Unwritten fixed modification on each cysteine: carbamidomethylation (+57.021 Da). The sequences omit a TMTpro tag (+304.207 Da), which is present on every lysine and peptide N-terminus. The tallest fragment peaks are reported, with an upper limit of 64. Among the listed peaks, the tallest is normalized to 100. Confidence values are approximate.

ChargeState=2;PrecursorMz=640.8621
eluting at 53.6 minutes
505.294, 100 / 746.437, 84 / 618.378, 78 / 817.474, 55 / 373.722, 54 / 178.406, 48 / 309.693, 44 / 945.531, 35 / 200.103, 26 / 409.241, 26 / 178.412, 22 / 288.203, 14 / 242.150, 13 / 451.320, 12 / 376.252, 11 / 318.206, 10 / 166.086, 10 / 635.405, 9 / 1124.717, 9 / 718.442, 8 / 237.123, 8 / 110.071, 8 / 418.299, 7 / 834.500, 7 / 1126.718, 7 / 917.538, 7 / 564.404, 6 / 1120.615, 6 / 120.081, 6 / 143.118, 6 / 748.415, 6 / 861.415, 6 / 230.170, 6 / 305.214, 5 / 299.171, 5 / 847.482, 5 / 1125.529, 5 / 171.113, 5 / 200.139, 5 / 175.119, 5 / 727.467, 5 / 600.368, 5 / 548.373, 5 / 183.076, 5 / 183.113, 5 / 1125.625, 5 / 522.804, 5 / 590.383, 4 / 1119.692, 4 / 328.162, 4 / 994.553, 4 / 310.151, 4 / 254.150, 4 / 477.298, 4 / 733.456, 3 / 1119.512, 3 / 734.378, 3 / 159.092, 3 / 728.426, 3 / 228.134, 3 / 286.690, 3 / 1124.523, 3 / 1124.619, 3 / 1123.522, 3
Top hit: AELQAQVAF (prob. 99%)
Mods: only the fixed ones; Monoisotopic mass: 1279.7097 Da; Explained intensity: 56%; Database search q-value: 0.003; Source protein: Striatin-4 (STRN4, Q9NRL3); Peptide ends: one end was not made by the enzyme
Peak assignments: 120.081 immonium F | 143.118 int(VA-CO) | 166.086 y1+ | 171.113 int(VA) | 200.103 int(QA) | 200.139 int(QV-CO) | 228.134 int(QV) | 237.123 y2+ | 242.150 int(LQ) | 299.171 int(AQV) | 305.214 whole tag | 328.162 int(QAQ) | 376.252 b1+ | 477.298 a2+ | 505.294 b2+ | 590.383 a3+ | 600.368 b3-H2O+ | 618.378 b3+ | 718.442 a4+ | 728.426 b4-H2O+ | 746.437 b4+ | 817.474 b5+ | 917.538 a6+ | 945.531 b6+

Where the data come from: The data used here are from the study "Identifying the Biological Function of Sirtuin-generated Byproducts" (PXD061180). organism=Homo sapiens. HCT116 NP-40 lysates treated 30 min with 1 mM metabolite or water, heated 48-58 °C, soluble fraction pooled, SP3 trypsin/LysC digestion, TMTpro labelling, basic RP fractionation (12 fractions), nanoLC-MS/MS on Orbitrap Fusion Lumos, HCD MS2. Conditions of this sample: strain: HCT116; material: cell lysate; extract: soluble fraction after 48-58 °C heat gradient; multiplexed treatments: water control, O-acetyl-ADP-ribose, ADP-ribose, nicotinamide, NAD, AMP (1 mM each). Proteolysis was carried out with trypsin. Note that the data were acquired on Orbitrap Fusion Lumos with HCD fragmentation.